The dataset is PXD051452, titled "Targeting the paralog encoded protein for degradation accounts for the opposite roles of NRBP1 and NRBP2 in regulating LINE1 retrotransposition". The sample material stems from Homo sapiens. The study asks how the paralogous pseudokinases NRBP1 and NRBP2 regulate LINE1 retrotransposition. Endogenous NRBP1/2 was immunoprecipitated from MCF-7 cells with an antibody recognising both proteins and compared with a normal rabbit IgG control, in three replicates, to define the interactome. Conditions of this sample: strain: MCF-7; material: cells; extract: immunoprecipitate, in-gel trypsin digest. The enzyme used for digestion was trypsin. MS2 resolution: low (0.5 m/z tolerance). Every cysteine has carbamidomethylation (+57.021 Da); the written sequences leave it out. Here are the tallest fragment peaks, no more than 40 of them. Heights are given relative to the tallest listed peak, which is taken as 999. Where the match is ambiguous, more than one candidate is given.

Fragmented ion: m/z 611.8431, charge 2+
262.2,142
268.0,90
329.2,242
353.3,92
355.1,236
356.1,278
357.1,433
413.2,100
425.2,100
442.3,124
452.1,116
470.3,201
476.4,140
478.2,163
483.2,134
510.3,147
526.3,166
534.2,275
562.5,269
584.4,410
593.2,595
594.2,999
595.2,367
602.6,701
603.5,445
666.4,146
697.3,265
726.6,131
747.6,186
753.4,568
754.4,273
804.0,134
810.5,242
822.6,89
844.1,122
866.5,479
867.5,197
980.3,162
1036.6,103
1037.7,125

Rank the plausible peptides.
  VSGLLSW(+3.99)TLSR (fairly high, 90%)

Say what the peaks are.
  262.2 y2
  329.2 a4
  357.1 b4
  470.3 b5
  476.4 y4
  562.5 y10 2+
  602.6 prec-H2O 2+
  666.4 y5
  747.6 b7
  753.4 y6
  754.4 y6 isotope
  866.5 y7
  867.5 y7 isotope
  1036.6 y9

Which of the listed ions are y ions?
y2, y4, y5, y6, y7, y9 and y10.

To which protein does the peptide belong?
Cytosolic iron-sulfur assembly component 2A (CIAO2A, Q9H5X1), residues 4 to 14.

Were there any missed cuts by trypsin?
Count: 0.